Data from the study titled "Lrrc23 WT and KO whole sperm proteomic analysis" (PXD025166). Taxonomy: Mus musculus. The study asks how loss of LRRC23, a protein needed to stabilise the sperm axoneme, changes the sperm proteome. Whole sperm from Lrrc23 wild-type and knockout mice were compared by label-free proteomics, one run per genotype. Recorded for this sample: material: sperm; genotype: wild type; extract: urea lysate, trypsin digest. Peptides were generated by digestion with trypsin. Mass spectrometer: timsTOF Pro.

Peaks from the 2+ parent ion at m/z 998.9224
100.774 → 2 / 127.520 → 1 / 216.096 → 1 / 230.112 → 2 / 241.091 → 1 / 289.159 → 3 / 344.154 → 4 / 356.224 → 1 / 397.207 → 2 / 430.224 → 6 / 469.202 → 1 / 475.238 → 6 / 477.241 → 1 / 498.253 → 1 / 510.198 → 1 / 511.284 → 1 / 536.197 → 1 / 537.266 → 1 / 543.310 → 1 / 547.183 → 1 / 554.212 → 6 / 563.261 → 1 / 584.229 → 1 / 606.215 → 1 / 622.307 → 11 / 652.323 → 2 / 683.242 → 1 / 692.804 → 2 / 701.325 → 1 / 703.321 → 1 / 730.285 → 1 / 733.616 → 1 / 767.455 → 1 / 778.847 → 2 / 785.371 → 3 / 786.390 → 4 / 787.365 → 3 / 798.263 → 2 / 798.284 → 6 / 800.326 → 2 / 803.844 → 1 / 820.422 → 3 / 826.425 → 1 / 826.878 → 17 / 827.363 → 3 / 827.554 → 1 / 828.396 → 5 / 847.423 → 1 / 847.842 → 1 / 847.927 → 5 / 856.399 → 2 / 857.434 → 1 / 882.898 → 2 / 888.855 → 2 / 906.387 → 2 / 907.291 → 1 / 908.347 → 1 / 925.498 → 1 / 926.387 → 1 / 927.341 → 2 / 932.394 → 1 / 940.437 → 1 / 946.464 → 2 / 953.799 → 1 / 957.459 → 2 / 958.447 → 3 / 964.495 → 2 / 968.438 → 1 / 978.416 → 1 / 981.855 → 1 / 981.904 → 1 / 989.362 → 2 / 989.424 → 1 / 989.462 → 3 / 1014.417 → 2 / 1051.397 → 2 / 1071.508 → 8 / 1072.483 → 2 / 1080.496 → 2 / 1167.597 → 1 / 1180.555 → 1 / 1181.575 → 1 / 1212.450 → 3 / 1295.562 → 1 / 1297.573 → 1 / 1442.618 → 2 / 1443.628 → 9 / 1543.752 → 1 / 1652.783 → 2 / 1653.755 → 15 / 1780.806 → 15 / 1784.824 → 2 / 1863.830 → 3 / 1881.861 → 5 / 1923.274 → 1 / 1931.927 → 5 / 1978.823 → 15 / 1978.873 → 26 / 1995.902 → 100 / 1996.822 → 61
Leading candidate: TSSDYEDQNTAYFWNR
Estimated confidence: highly likely, 90%
Alternative assignments: none in contention
Elemental formula: C87H117N23O32 | Monoisotopic mass: 1995.8235 Da | Intensity explained: 27% | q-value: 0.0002 | Protein: Sperm-associated antigen 4 protein (Spag4, Q9JJF2) | Protein positions: 275-290 | Precursor neutral mass: 1995.830 Da | Residues the ladder does not order: T1-D4, N15-R16
Ion assignments: y2 289.159, y3 475.238, b5-H2O 536.197, b5 554.212, y4 622.307, b6 683.242, y5 785.371, b7 798.284, y12 2+ 803.844, y6 856.399, y7-NH3 940.437, y7 957.459, y8 1071.508, b11 1212.450, y10-NH3 1297.573, y11 1443.628, prec 1996.822
Looks chimeric with: NTQPIM[+15.9949]DTDGSYFIYSK/2 at m/z 998.45, with b2 216.096, b3 344.154, y3 397.207, b6 701.325, y6 820.422, y10 1180.555, y12 1442.618, y15 1780.806, y16 1881.861